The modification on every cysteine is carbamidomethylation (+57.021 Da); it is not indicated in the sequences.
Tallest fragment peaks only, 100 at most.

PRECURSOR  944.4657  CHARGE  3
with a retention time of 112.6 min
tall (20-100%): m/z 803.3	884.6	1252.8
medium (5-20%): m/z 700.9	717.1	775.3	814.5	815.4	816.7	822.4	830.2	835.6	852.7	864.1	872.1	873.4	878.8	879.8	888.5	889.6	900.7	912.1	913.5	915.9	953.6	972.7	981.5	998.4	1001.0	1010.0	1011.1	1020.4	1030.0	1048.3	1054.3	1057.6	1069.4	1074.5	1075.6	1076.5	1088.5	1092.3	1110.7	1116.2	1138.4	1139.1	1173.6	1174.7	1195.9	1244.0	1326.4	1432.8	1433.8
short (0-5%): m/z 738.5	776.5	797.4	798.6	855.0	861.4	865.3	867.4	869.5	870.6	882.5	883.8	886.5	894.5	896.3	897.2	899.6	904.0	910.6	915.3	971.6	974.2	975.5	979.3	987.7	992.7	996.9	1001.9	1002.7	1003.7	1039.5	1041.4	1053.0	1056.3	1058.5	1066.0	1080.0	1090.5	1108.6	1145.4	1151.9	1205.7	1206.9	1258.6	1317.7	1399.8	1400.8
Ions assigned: 775.3 [b7], 814.5 [y6 or y13^2], 888.5 [b8], 889.6 [b8 iso1], 972.7 [y16^2], 1003.7 [b9], 1010.0 [b18^2], 1074.5 [y8], 1075.6 [y8 iso1], 1090.5 [b10], 1173.6 [y9], 1399.8 [y11], 1400.8 [y11 iso1], 1432.8 [b13], 1433.8 [b13 iso1]
Top candidate: DALAKIYIDSNNNPEVFLKENNFY (very likely, 90%)
Mods: none
Chemical formula: C129H191N31O41
Theoretical neutral mass: 2830.3814 Da
Mass error: -2.2 ppm
Bonds covered: 8 of 23
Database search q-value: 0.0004
Neutral mass: 2830.375 Da
Residues the ladder does not order: D1-Y7, P14-E15, F17-L18, K19-Y24

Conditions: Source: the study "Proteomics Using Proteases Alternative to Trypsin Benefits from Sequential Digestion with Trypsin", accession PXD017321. The sample material stems from Schizosaccharomyces pombe OY26. Recorded for this sample: strain: oy26; material: whole cell lysate; extract: in-gel digest with AspN. Cleaved with Asp-N. The instrument was LTQ Orbitrap Elite, and the fragmentation method was CID. The fragment scans are low resolution (about ±0.5 m/z).